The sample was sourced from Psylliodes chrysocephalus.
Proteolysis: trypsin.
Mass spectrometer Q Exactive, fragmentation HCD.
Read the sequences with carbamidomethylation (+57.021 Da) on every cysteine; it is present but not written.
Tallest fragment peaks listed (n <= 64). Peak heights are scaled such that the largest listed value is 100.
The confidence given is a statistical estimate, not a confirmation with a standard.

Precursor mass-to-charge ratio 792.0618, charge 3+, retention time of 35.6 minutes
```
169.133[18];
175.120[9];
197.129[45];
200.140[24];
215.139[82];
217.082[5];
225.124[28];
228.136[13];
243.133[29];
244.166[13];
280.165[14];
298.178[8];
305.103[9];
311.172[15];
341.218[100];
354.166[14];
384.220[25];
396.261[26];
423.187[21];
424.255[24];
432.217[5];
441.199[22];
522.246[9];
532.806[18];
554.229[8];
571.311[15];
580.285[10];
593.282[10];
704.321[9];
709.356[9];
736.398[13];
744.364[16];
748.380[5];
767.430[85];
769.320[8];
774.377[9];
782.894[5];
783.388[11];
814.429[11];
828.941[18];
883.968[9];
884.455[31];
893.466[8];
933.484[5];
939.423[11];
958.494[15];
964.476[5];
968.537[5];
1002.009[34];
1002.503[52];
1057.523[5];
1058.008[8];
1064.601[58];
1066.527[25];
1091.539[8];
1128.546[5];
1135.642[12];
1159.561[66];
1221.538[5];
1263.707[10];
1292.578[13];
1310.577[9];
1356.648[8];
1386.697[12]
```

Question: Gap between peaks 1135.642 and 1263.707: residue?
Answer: The gap is 128.065, which matches glutamine (Q), residue mass 128.059.

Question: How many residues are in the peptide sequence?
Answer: The peptide has 22 residues.

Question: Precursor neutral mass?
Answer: 2373.164 Da, the result of (m/z minus 1.00728) times 3.

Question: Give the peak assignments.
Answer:
  244.166 y2+ +PK
  341.218 y3+ +P
  571.311 y5+ +TE
  767.430 y7+ +PV
  384.220 y7++
  1064.601 y10+ +PSI
  532.806 y10++
  1135.642 y11+ +A
  1263.707 y12+ +Q
  736.398 y14++ +HA
  828.941 y16++ +GQ
  958.494 y18++ +MQ
  1002.009 y19++ +S
  1066.527 y20++ +E
  243.133 b2+ +EL
  1310.577 b12+
  704.321 b13++ +P
  883.968 y17-H2O++
  884.455 y17-NH3++
  1057.523 y20-H2O++
  1058.008 y20-NH3++
  225.124 b2-H2O+
  354.166 b3-H2O+
  441.199 b4-H2O+
  1221.538 b11-H2O+
  1292.578 b12-H2O+
  215.139 a2+
  169.133 internal PV-CO
  197.129 internal PV
  217.082 internal ES
  280.165 internal PSI-H2O
  298.178 internal PSI
  1002.503 y19++ isotope

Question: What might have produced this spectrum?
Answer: {"ELESMQGQHAQAPSIPVTEPPK": "very high"}

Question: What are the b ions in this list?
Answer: b2, b12 and b13.

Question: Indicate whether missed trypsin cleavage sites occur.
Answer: No missed cleavages.